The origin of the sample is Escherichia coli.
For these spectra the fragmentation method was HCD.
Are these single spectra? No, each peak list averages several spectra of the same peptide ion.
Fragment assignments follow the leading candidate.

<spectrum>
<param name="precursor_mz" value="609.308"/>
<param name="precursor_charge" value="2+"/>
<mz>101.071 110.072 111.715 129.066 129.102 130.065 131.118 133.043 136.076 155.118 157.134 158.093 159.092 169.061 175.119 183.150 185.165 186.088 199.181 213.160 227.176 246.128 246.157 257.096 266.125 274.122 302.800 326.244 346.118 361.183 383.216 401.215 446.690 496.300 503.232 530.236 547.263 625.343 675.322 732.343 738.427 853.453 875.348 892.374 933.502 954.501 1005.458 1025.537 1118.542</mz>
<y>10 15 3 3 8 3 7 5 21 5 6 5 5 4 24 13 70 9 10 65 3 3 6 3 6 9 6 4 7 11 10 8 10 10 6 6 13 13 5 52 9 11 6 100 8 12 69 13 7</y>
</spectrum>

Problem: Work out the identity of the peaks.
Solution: y_1 175.119; y_3 361.183; y_4 547.263; y_5 675.322; y_6 732.343; y_7 892.374; y_7 2+ 446.690; y_8 1005.458; y_8 2+ 503.232; y_9 1118.542; b_2 213.160; b_3 326.244; y_1-NH3 158.093; y_4-NH3 530.236; y_7-NH3 875.348; a_2 185.165; int(GQ) 186.088; int(LI-CO) 199.181; int(LI) 227.176; int(IC[+57.0215]-CO) 246.128; int(IC[+57.0215]) 274.122; int(C[+57.0215]GQ) 346.118; imm Q 101.071; imm C(cam) 133.043; imm W 159.092

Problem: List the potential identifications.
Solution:
1) VLIC[+57.0215]GQWGER [0.99]

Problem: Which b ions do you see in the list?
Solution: b2 and b3.